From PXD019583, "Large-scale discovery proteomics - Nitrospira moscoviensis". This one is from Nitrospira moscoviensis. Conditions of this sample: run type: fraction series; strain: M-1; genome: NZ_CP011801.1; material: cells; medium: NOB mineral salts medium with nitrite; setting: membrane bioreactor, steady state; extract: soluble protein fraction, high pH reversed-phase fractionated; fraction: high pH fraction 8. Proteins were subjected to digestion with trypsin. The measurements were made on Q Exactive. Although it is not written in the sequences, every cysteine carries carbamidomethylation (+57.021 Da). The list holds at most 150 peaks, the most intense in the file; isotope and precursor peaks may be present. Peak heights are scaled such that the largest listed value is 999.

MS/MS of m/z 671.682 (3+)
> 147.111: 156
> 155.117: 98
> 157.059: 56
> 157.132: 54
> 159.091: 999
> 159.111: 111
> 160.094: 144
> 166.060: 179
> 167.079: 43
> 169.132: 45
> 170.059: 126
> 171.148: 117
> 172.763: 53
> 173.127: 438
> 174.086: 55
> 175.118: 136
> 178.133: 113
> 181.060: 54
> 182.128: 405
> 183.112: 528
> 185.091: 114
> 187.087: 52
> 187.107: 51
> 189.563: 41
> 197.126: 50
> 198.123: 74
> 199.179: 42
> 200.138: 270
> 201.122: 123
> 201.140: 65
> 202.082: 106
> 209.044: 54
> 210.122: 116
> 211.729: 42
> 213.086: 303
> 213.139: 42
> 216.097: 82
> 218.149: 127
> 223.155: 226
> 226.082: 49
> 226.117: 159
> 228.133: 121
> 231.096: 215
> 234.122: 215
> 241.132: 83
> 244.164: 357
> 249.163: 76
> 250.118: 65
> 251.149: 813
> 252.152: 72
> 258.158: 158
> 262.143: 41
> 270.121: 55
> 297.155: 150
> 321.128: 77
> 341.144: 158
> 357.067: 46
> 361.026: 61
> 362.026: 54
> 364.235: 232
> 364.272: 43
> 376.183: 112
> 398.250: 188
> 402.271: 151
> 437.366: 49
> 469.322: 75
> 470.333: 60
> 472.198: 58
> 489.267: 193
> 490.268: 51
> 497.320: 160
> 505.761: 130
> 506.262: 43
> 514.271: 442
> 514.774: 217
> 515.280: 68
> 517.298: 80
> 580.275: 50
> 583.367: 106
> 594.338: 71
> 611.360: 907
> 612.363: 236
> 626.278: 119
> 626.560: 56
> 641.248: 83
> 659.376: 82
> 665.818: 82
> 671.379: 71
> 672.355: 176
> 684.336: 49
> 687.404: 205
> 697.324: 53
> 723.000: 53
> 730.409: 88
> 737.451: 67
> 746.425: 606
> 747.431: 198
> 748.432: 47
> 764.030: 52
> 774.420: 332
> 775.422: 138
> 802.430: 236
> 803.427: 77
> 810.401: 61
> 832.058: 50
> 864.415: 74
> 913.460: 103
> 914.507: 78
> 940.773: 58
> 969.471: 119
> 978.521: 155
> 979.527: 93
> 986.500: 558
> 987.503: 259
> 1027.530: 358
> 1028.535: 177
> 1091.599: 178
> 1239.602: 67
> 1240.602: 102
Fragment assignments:
147.11: y(1)+
200.14: y(2)-H2O+
201.12: y(2)-NH3+
201.14: y(2)-H2O+ isotope
218.15: y(2)+
249.16: b(5)++
341.14: internal DPQ
398.25: b(4)+
402.27: y(4)+
469.32: a(5)+
497.32: b(5)+
505.76: y(10)-NH3++
506.26: y(10)-NH3++ isotope
514.27: y(10)++
514.77: y(10)++ isotope
515.28: y(10)++ 2nd isotope
517.30: y(5)+
583.37: a(6)+
594.34: b(6)-NH3+
611.36: b(6)+
612.36: b(6)+ isotope
626.28: internal PQDGLD
687.40: y(7)+
746.43: a(7)+
747.43: a(7)+ isotope
748.43: a(7)+ 2nd isotope
774.42: b(7)+
775.42: b(7)+ isotope
802.43: y(8)+
803.43: y(8)+ isotope
913.46: y(9)-NH3+
969.47: b(9)-NH3+
986.50: b(9)+
987.50: b(9)+ isotope
1027.53: y(10)+
1028.54: y(10)+ isotope
1239.60: y(12)+
1240.60: y(12)+ isotope
Possible sequences:
1. RGIAVNYPDPQDGLDALAK 0.99
Bond coverage: 11 of 18
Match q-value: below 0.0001
From protein: Nicotinate-nucleotide--dimethylbenzimidazole phosphoribosyltransferase (cobT, A0A0K2GBR3)
Measured neutral mass: 2012.024 Da